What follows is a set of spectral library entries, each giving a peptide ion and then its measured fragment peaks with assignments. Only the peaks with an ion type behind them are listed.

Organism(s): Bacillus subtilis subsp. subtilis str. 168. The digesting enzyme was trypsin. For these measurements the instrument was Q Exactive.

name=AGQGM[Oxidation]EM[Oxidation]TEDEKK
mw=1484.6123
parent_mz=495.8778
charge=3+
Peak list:
* (101.0714,83%) <a2>
* (102.0553,20%) <immonium E>
* (129.0661,86%) <b2>
* (129.1025,100%) <y1-18>
* (130.0868,34%) <y1-17>
* (147.1131,47%) <y1>
* (158.0932,4%) <int(GQ-28)>
* (186.0879,29%) <int(GQ)>
* (205.0639,17%) <int(GM[Oxidation])>
* (231.0978,5%) <int(TE)>
* (245.0753,5%) <int(ED)>
* (257.1248,9%) <b3>
* (259.0754,4%) <int(M[Oxidation]E-18)>
* (275.2085,41%) <y2>
* (277.0847,10%) <int(M[Oxidation]E)>
* (386.2407,10%) <y3-18>
* (404.2506,20%) <y3>
* (444.1534,4%) <b5-17>
* (504.2226,11%) <y8-18(2+)>
* (519.2767,29%) <y4>
* (583.2562,16%) <y10-64(2+)>
* (615.2497,6%) <y10(2+)>
* (630.3098,4%) <y5-18>
* (648.3190,13%) <y5>
* (749.3663,26%) <y6>
* (832.4004,9%) <y7-64>
* (878.3999,4%) <y7-18>
* (896.4048,10%) <y7>
* (961.4414,4%) <y8-64>
* (1025.4409,10%) <y8>
$$$$
Chance of being right: 0.99

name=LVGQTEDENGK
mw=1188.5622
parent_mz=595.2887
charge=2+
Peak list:
* (185.1653,100%) <a2>
* (186.0880,6%) <int(GQ)>
* (204.1344,5%) <y2>
* (213.1606,31%) <b2>
* (318.1759,9%) <y3>
* (447.2215,6%) <y4>
* (562.2434,10%) <y5>
* (691.2930,7%) <y6>
* (792.3383,25%) <y7>
* (959.4144,5%) <y9-18>
* (960.3862,8%) <y9-17>
* (977.4199,68%) <y9>
* (1076.4846,3%) <y10>
$$$$
Chance of being right: 0.99

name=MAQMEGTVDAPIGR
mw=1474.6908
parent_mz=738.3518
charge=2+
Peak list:
* (101.0715,73%) <immonium Q>
* (102.0556,3%) <immonium E>
* (104.0534,17%) <immonium M>
* (175.0903,26%) <a2>
* (175.1194,16%) <y1>
* (200.1032,17%) <int(AQ)>
* (203.0864,20%) <b2>
* (232.1118,5%) <int(QM-28)>
* (232.1399,16%) <y2>
* (260.1069,9%) <int(QM)>
* (261.0917,9%) <int(ME)>
* (303.1489,5%) <a3>
* (331.1437,89%) <b3>
* (425.2527,6%) <y4-17>
* (442.2788,34%) <y4>
* (513.3160,100%) <y5>
* (628.3433,36%) <y6>
* (727.4089,18%) <y7>
* (828.4595,9%) <y8>
* (885.4796,94%) <y9>
* (1014.5233,66%) <y10>
* (1145.5632,66%) <y11>
$$$$
Chance of being right: 0.99

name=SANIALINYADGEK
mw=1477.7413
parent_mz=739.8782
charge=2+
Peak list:
* (129.1027,22%) <y1-18>
* (131.0817,19%) <a2>
* (147.1131,32%) <y1>
* (159.0772,52%) <b2>
* (258.1467,11%) <y2-18>
* (273.1195,100%) <b3>
* (333.1781,34%) <y3>
* (448.2054,12%) <y4>
* (796.3476,15%) <y7>
* (909.4377,33%) <y8>
* (1022.5219,77%) <y9>
* (1093.5548,99%) <y10>
$$$$
Chance of being right: 0.99

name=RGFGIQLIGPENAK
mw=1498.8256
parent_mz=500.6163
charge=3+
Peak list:
* (101.0716,36%) <immonium Q>
* (120.0815,80%) <immonium F>
* (129.1025,80%) <y1-18>
* (130.0869,32%) <y1-17>
* (147.1121,57%) <y1>
* (201.1239,100%) <y2-17>
* (418.2211,88%) <b4>
* (531.3065,55%) <b5>
* (558.2932,51%) <y5>
* (615.3124,84%) <y6>
* (659.3613,65%) <b6>
* (728.3936,30%) <y7>
$$$$
Chance of being right: 0.99